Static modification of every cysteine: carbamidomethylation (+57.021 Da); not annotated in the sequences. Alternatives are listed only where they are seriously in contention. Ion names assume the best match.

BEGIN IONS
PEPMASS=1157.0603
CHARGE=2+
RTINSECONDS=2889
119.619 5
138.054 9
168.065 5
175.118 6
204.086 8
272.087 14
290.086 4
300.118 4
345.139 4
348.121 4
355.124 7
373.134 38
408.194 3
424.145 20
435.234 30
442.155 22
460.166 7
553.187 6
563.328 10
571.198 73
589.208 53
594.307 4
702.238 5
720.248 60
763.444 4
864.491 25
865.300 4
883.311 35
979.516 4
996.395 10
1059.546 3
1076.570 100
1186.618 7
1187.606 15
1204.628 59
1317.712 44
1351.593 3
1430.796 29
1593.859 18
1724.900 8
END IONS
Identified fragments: 175.12 [y(1)]; 272.09 [b(3)]; 345.14 [a(4)]; 348.12 [internal-SEM]; 355.12 [b(4)-18]; 373.13 [b(4)]; 408.19 [internal-MYL]; 435.23 [y(3)]; 442.16 [b(5)-18]; 460.17 [b(5)]; 563.33 [y(4)]; 571.20 [b(6)-18]; 589.21 [b(6)]; 594.31 [y(10)-17^2+]; 702.24 [b(7)-18]; 720.25 [b(7)]; 763.44 [y(6)]; 864.49 [y(7)]; 865.30 [b(8)-18]; 883.31 [b(8)]; 979.52 [y(8)]; 996.40 [b(9)]; 1059.55 [y(9)-17]; 1076.57 [y(9)]; 1186.62 [y(10)-18]; 1187.61 [y(10)-17]; 1204.63 [y(10)]; 1317.71 [y(11)]; 1430.80 [y(12)]; 1593.86 [y(13)]; 1724.90 [y(14)]
Candidates:
1) (+27.99)-GGETSEMYLIQPDTSIKPYR (confidence 0.90)
Calculated monoisotopic mass: 2312.0995 Da | Precursor mass error: +2.8 ppm | Explained intensity: 92% | Backbone bonds with an ion: 15 of 19 | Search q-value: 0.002 | From protein: Fibrinogen beta chain (Fgb, Q8K0E8) | Order not fixed by the main ion series: G1-E3, S15-I16, P18-Y19

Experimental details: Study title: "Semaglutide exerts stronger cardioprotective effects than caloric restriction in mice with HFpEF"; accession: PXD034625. This sample is of Mus musculus origin. Proteolysis was carried out with trypsin. Precursors were fragmented using HCD.